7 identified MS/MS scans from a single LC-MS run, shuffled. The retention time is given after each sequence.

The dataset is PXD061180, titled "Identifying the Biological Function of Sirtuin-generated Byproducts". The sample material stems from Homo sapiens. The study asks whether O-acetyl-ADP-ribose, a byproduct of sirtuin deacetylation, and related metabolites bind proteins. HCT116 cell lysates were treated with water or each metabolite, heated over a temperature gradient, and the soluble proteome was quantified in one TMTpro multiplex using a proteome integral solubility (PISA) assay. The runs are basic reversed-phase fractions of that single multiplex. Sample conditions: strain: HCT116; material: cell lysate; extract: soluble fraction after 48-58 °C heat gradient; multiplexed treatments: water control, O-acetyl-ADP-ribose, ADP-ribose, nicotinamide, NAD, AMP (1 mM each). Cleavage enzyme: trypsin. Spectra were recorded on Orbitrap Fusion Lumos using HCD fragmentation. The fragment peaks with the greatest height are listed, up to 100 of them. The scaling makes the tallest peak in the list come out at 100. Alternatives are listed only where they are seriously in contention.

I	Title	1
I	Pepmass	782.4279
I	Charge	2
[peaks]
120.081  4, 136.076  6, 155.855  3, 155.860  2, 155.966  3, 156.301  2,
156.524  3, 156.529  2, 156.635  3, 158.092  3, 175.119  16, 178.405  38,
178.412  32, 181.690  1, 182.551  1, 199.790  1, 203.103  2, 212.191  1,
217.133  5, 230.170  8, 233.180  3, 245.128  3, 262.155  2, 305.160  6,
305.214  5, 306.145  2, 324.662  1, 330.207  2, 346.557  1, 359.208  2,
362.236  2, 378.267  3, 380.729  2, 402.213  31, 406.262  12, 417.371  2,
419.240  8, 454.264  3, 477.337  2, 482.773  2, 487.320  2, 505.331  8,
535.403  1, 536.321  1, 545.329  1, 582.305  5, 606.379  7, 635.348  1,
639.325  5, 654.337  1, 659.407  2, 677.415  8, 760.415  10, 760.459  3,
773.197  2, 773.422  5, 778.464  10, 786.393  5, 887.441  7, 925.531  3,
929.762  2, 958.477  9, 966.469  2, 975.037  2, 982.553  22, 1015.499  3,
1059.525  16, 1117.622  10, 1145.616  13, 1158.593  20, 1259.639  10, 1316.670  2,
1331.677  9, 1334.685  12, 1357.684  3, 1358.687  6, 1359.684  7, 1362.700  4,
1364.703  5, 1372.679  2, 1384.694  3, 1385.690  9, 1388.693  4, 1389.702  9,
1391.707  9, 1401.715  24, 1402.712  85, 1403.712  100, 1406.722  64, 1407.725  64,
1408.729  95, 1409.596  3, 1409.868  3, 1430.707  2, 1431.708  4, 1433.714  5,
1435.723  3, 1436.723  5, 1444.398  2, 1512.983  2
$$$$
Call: [TMTpro]-TVTATFGYPFR
P(correct): 99%
Fragment assignments: 120.081 [immonium F] | 136.076 [immonium Y] | 158.092 [y1-17] | 175.119 [y1] | 305.160 [y2-17] | 305.214 [tag ion] | 306.145 [internal-TFG] | 378.267 [a1] | 402.213 [y3-17] | 406.262 [b1] | 419.240 [y3] | 477.337 [a2] | 487.320 [b2-18] | 505.331 [b2] | 582.305 [y4] | 606.379 [b3] | 639.325 [y5] | 659.407 [b4-18] | 677.415 [b4] | 760.459 [b5-18] | 773.422 [prec-18^2] | 778.464 [b5] | 786.393 [y6] | 887.441 [y7] | 925.531 [b6] | 958.477 [y8] | 982.553 [b7] | 1059.525 [y9] | 1117.622 [a8] | 1145.616 [b8] | 1158.593 [y10]
RT: 59.0 min

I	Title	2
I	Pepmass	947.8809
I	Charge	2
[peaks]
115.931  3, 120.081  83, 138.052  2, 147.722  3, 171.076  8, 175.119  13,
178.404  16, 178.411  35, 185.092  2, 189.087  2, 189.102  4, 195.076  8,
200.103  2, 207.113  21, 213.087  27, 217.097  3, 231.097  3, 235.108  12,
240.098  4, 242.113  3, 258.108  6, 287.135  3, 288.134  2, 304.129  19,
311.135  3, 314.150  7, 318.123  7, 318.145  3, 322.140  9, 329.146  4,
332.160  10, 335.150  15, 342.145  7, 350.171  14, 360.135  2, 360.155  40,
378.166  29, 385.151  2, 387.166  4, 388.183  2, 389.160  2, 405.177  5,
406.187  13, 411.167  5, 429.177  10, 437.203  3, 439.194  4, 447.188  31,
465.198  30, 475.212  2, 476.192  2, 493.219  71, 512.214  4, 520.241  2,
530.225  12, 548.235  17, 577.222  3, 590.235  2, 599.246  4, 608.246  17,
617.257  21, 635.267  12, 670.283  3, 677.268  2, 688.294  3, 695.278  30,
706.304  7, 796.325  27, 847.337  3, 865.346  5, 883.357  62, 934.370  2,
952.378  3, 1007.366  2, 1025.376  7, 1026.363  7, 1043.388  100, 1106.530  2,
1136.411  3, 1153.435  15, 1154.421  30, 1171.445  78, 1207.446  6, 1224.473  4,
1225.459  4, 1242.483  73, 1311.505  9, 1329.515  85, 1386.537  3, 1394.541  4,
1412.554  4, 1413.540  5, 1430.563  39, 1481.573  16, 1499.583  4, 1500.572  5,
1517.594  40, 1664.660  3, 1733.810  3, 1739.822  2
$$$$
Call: [Acetyl]-TSFSTSAQC[Carbamidomethyl]STSDSAC[Carbamidomethyl]R
P(correct): 99%
Fragment assignments: 120.081 [immonium F] | 171.076 [internal-ST-18] | 175.119 [y1] | 189.087 [internal-ST] | 200.103 [internal-AQ] | 207.113 [internal-SF-28] | 213.087 [b2-18] | 217.097 [internal-SF-18] | 231.097 [b2] | 235.108 [internal-SF] | 287.135 [internal-SAQ] | 304.129 [internal-SFS-18] | 318.123 [y2-17] | 322.140 [internal-SFS] | 335.150 [y2] | 350.171 [a3] | 360.135 [internal-AQC[Carbamidomethyl]] | 360.155 [b3-18] | 378.166 [b3] | 388.183 [internal-TSAQ] | 389.160 [y3-17] | 406.187 [y3] | 437.203 [a4] | 447.188 [b4-18] | 465.198 [b4] | 475.212 [y4-18] | 476.192 [y4-17] | 493.219 [y4] | 548.235 [b5-18] | 577.222 [y10-18^2] | 590.235 [y5-18] | 608.246 [y5] | 635.267 [b6-18] | 677.268 [y6-18] | 695.278 [y6] | 706.304 [b7-18] | 796.325 [y7] | 865.346 [y8-18] | 883.357 [y8] | 1025.376 [y9-18] | 1026.363 [y9-17] | 1043.388 [y9] | 1153.435 [y10-18] | 1154.421 [y10-17] | 1171.445 [y10] | 1224.473 [y11-18] | 1225.459 [y11-17] | 1242.483 [y11] | 1311.505 [y12-18] | 1329.515 [y12] | 1412.554 [y13-18] | 1413.540 [y13-17] | 1430.563 [y13] | 1499.583 [y14-18] | 1500.572 [y14-17] | 1517.594 [y14] | 1664.660 [y15]
RT: 11.3 min

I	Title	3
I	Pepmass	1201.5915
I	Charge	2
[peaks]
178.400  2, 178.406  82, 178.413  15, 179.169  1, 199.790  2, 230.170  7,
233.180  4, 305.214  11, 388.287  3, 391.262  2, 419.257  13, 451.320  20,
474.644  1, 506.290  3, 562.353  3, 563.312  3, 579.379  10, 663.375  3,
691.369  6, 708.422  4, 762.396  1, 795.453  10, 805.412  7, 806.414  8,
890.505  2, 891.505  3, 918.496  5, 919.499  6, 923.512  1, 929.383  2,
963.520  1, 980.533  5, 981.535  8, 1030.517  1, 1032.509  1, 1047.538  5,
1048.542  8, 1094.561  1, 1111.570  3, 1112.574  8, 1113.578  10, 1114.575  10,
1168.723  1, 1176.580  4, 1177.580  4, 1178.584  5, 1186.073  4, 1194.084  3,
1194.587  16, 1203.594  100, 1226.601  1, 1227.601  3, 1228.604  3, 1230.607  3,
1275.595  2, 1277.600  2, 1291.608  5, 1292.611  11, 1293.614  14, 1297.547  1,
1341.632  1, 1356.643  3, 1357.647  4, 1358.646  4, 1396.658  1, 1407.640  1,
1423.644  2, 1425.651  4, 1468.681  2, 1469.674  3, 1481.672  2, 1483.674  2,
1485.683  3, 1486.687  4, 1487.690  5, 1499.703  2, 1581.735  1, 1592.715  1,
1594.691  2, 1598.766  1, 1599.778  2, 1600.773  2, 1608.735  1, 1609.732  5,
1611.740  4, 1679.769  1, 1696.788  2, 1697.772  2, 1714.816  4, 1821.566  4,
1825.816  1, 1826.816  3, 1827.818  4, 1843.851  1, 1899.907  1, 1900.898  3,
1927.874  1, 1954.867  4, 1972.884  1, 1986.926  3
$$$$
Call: [TMTpro]-NSGQNLEEDMGQSEQK[TMTpro]
P(correct): 99%
Fragment assignments: 305.214 [tag ion] | 391.262 [a1] | 419.257 [b1] | 451.320 [y1] | 506.290 [b2] | 562.353 [y2-17] | 563.312 [b3] | 579.379 [y2] | 663.375 [a4] | 691.369 [b4] | 708.422 [y3] | 795.453 [y4] | 805.412 [b5] | 890.505 [a6] | 918.496 [b6] | 923.512 [y5] | 980.533 [y6] | 1030.517 [b7-17] | 1047.538 [b7] | 1111.570 [y7] | 1176.580 [b8] | 1177.580 [b8 M+1] | 1178.584 [b8 M+2] | 1226.601 [y8] | 1291.608 [b9]
RT: 17.4 min

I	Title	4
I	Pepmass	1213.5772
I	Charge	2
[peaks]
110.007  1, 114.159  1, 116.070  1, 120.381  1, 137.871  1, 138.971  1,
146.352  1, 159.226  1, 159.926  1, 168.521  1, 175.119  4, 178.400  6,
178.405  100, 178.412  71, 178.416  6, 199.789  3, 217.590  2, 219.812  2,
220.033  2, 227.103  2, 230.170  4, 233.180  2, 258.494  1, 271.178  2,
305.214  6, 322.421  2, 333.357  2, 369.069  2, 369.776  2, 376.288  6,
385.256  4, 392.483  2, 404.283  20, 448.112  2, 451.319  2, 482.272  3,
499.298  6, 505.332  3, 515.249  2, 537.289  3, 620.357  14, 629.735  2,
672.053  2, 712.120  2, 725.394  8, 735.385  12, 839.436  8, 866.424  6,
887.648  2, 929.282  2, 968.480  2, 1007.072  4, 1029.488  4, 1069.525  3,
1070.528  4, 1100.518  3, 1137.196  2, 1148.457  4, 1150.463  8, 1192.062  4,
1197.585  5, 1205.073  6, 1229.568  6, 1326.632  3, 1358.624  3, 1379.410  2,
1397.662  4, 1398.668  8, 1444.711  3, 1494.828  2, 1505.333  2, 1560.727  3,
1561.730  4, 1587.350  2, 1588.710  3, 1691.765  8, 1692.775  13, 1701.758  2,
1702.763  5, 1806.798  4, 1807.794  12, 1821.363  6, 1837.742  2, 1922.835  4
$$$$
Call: [TMTpro]-VTDDMYAEQTENPENPLR
P(correct): 99%
Fragment assignments: 175.119 [y1] | 271.178 [y2-17] | 305.214 [tag ion] | 376.288 [a1] | 385.256 [y3] | 404.283 [b1] | 482.272 [y4-17] | 499.298 [y4] | 505.332 [b2] | 620.357 [b3] | 725.394 [y6] | 735.385 [b4] | 839.436 [y7] | 866.424 [b5] | 968.480 [y8] | 1029.488 [b6] | 1069.525 [y9] | 1100.518 [b7] | 1197.585 [y10] | 1205.073 [prec-17^2] | 1229.568 [b8] | 1326.632 [y11] | 1397.662 [y12] | 1560.727 [y13] | 1561.730 [y13 M+1] | 1691.765 [y14] | 1692.775 [y14 M+1] | 1701.758 [b12] | 1806.798 [y15]
RT: 34.2 min

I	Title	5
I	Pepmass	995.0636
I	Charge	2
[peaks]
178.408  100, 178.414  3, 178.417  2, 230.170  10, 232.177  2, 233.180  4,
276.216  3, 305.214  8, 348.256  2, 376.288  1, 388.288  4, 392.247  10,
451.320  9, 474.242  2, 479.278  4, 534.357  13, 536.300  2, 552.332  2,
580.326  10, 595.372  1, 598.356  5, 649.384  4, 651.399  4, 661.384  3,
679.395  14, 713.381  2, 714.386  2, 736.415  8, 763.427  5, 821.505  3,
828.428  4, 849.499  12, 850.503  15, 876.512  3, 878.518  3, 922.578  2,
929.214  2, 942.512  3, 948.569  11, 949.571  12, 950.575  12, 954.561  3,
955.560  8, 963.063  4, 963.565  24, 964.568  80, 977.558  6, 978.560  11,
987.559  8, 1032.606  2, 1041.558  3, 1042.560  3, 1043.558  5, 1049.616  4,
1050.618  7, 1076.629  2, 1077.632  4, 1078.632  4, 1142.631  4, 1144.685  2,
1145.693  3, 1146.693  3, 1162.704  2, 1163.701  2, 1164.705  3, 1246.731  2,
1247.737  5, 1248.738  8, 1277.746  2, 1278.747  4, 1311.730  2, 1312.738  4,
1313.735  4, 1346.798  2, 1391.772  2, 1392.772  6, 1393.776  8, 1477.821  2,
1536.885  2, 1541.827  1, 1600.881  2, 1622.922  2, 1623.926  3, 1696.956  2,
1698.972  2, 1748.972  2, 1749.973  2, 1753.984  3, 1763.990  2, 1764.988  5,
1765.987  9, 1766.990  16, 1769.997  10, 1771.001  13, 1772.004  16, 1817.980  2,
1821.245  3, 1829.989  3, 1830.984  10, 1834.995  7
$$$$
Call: [TMTpro]-SSTVGLVTLNDM[Oxidation]K[TMTpro]
P(correct): 99%
Fragment assignments: 305.214 [tag ion] | 392.247 [b1] | 451.320 [y1] | 479.278 [b2] | 534.357 [y2-64] | 552.332 [a3] | 580.326 [b3] | 598.356 [y2] | 649.384 [y3-64] | 651.399 [a4] | 661.384 [b4-18] | 679.395 [b4] | 713.381 [y3] | 736.415 [b5] | 763.427 [y4-64] | 821.505 [a6] | 849.499 [b6] | 876.512 [y5-64] | 948.569 [b7] | 949.571 [b7 M+1] | 950.575 [b7 M+2] | 963.063 [prec-64^2] | 977.558 [y6-64] | 1041.558 [y6] | 1042.560 [y6 M+1] | 1049.616 [b8] | 1076.629 [y7-64] | 1144.685 [b9-18] | 1162.704 [b9] | 1163.701 [b9 M+1] | 1164.705 [b9 M+2] | 1246.731 [y9-64] | 1391.772 [b11] | 1392.772 [y10-17] | 1393.776 [y10-17 M+1]
RT: 44.5 min

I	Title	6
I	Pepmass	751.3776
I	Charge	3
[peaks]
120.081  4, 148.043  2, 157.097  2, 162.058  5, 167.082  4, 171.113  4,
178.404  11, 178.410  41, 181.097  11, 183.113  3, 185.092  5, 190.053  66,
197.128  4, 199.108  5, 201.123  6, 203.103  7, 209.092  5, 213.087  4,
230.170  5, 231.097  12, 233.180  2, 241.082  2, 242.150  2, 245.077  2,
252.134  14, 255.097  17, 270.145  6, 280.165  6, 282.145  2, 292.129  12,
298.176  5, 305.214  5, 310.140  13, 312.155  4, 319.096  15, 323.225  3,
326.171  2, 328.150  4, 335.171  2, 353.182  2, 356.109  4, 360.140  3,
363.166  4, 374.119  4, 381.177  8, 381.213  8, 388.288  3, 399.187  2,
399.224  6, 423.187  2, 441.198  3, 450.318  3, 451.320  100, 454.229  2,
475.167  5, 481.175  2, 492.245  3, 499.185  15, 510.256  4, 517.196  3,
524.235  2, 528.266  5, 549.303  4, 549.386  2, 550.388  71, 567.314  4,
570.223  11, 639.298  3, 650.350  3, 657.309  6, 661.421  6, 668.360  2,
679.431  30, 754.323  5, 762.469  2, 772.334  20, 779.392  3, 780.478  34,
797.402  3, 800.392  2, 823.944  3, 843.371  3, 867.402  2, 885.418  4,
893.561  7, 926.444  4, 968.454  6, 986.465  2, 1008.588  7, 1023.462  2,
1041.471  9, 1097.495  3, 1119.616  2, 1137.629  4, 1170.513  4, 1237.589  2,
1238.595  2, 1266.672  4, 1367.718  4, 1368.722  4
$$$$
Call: [Acetyl]-M[Oxidation]EPTAPSLTEEDLTEVK[TMTpro]
P(correct): 99%
Fragment assignments: 157.097 [internal-PS-28] | 162.058 [a1] | 167.082 [internal-PS-18] | 171.113 [internal-PT-28] | 181.097 [internal-PT-18] | 183.113 [internal-SL-18] | 185.092 [internal-PS] | 190.053 [b1] | 199.108 [internal-PT] | 201.123 [internal-SL] | 203.103 [internal-TE-28] | 213.087 [internal-TE-18] | 231.097 [internal-TE] | 245.077 [internal-ED] | 252.134 [internal-PTA-18] | 255.097 [b2-64] | 270.145 [internal-PTA] | 280.165 [internal-PSL-18] | 298.176 [internal-PSL] | 305.214 [tag ion] | 310.140 [internal-EPT-18] | 319.096 [b2] | 328.150 [internal-EPT] | 356.109 [internal-EED-18] | 360.140 [internal-TEE] | 374.119 [internal-EED] | 399.187 [internal-EPTA] | 399.224 [internal-PSLT] | 451.320 [y1] | 454.229 [internal-PTAPS] | 475.167 [internal-TEED] | 499.185 [b4-18] | 517.196 [b4] | 524.235 [b5-64] | 528.266 [internal-PSLTE] | 550.388 [y2] | 567.314 [internal-PTAPSL] | 570.223 [b5-18] | 657.309 [internal-PSLTEE] | 661.421 [y3-18] | 679.431 [y3] | 762.469 [y4-18] | 780.478 [y4] | 823.944 [y12-18^2] | 893.561 [y5] | 1008.588 [y6] | 1119.616 [y7-18] | 1137.629 [y7] | 1266.672 [y8] | 1367.718 [y9] | 1368.722 [y9 M+1]
RT: 59.1 min

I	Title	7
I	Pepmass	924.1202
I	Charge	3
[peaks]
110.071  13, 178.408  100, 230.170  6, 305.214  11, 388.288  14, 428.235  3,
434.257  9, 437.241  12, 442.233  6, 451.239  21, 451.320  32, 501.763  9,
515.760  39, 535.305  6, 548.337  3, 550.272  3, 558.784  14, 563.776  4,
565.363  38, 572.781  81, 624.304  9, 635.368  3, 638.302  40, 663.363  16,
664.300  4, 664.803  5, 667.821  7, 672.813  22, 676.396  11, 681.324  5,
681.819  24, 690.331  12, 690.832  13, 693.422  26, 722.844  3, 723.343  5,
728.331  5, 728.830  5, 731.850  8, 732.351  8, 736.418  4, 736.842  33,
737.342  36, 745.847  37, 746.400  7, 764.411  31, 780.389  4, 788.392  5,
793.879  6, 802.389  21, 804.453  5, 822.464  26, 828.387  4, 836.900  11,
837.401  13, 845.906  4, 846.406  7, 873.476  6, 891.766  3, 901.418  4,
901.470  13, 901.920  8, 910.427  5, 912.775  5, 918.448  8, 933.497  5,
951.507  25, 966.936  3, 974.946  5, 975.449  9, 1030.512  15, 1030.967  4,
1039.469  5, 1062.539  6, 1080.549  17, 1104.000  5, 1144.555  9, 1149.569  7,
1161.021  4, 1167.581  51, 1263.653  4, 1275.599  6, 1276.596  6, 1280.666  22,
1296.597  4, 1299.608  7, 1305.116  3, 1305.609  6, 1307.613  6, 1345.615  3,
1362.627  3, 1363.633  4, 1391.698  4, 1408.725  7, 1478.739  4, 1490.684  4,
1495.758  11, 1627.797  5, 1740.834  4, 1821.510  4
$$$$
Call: [TMTpro]-ETQTHENMSQLSEEEQNK[TMTpro]
P(correct): 99%
Fragment assignments: 110.071 [immonium H] | 305.214 [tag ion] | 434.257 [b1] | 442.233 [b5-18^2] | 451.239 [b5^2] | 451.320 [y1] | 515.760 [b6^2] | 535.305 [b2] | 548.337 [y2-17] | 563.776 [b7-18^2] | 565.363 [y2] | 572.781 [b7^2] | 635.368 [a3] | 638.302 [b8^2] | 663.363 [b3] | 672.813 [b9-18^2] | 676.396 [y3-17] | 681.819 [b9^2] | 693.422 [y3] | 736.418 [a4] | 736.842 [b10-18^2] | 737.342 [b10-18^2 M+1] | 745.847 [b10^2] | 746.400 [b4-18] | 764.411 [b4] | 793.879 [b11-17^2] | 802.389 [b11^2] | 804.453 [y4-18] | 822.464 [y4] | 836.900 [b12-18^2] | 837.401 [b12-18^2 M+1] | 845.906 [b12^2] | 846.406 [b12^2 M+1] | 873.476 [a5] | 901.418 [b13-18^2] | 901.470 [b5] | 901.920 [b13-17^2] | 910.427 [b13^2] | 918.448 [prec-17^3] | 933.497 [y5-18] | 951.507 [y5] | 974.946 [b14^2] | 975.449 [b14^2 M+1] | 1030.512 [b6] | 1039.469 [b15^2] | 1062.539 [y6-18] | 1080.549 [y6] | 1144.555 [b7] | 1149.569 [y7-18] | 1167.581 [y7] | 1275.599 [b8] | 1276.596 [b8 M+1] | 1280.666 [y8] | 1362.627 [b9] | 1363.633 [b9 M+1] | 1391.698 [y9-17] | 1408.725 [y9] | 1478.739 [y10-17] | 1490.684 [b10] | 1495.758 [y10] | 1740.834 [y12]
RT: 12.9 min